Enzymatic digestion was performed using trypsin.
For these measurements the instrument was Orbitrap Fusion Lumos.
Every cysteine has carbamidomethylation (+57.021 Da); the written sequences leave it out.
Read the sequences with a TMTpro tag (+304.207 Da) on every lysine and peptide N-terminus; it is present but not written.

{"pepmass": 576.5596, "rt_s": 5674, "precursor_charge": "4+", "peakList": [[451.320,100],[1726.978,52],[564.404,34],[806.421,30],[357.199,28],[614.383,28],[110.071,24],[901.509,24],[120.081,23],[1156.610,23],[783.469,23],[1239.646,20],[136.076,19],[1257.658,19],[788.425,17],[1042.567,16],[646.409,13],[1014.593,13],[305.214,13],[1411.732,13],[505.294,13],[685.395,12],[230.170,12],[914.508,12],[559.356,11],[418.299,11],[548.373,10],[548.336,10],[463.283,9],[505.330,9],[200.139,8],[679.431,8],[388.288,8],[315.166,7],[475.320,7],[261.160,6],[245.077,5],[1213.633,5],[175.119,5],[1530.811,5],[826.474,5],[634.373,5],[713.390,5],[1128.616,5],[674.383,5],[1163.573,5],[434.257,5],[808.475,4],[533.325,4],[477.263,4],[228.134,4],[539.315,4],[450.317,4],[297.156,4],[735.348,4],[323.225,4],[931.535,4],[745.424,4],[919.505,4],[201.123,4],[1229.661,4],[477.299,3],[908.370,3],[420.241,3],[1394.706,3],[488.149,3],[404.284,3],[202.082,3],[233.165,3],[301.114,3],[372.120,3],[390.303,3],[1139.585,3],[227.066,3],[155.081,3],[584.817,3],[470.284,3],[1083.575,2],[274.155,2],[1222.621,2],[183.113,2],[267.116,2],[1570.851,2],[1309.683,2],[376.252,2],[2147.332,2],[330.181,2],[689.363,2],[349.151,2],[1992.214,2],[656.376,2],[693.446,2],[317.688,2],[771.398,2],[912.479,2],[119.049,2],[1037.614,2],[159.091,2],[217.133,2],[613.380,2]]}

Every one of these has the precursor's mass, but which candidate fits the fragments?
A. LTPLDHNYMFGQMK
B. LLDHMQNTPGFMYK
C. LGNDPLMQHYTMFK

Choice B (LLDHMQNTPGFMYK). Count of matched b and y ions: 3 for A, 11 for B and 3 for C.

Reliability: secure, 98%
Peak labels: {"451.320": "y1", "614.383": "y2", "745.424": "y3", "418.299": "b1", "646.409": "b3", "783.469": "b4", "914.508": "b5", "1042.567": "b6", "1156.610": "b7", "1257.658": "b8", "1411.732": "b10", "1139.585": "b7-NH3", "1239.646": "b8-H2O", "1394.706": "b10-NH3", "771.398": "b11-NH3++", "390.303": "a1", "1128.616": "a7", "1229.661": "a8", "155.081": "int. PG", "110.071": "immonium H", "120.081": "immonium F", "136.076": "immonium Y", "305.214": "whole tag"}